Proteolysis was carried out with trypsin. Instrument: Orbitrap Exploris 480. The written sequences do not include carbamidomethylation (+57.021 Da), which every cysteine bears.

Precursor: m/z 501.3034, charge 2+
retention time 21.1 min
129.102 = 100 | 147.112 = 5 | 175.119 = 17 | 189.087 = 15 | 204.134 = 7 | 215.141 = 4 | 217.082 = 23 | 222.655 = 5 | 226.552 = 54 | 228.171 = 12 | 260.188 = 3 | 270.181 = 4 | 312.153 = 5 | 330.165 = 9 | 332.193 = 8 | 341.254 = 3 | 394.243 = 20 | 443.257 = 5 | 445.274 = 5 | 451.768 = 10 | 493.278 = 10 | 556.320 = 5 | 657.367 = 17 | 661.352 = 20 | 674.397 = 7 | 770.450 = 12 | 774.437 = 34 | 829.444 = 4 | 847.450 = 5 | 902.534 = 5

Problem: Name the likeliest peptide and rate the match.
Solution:
1) VKLSEIQGK | very high

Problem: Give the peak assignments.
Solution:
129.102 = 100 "y1-H2O" | 147.112 = 5 "y1" | 175.119 = 17 "unassigned" | 189.087 = 15 "unassigned" | 204.134 = 7 "y2" | 215.141 = 4 "unassigned" | 217.082 = 23 "unassigned" | 222.655 = 5 "unassigned" | 226.552 = 54 "unassigned" | 228.171 = 12 "b2" | 260.188 = 3 "unassigned" | 270.181 = 4 "unassigned" | 312.153 = 5 "internal-LSE-H2O" | 330.165 = 9 "internal-LSE" | 332.193 = 8 "y3" | 341.254 = 3 "b3" | 394.243 = 20 "unassigned" | 443.257 = 5 "y8-NH3²⁺" | 445.274 = 5 "y4" | 451.768 = 10 "y8²⁺" | 493.278 = 10 "unassigned" | 556.320 = 5 "unassigned" | 657.367 = 17 "unassigned" | 661.352 = 20 "y6" | 674.397 = 7 "unassigned" | 770.450 = 12 "unassigned" | 774.437 = 34 "y7" | 829.444 = 4 "unassigned" | 847.450 = 5 "unassigned" | 902.534 = 5 "y8"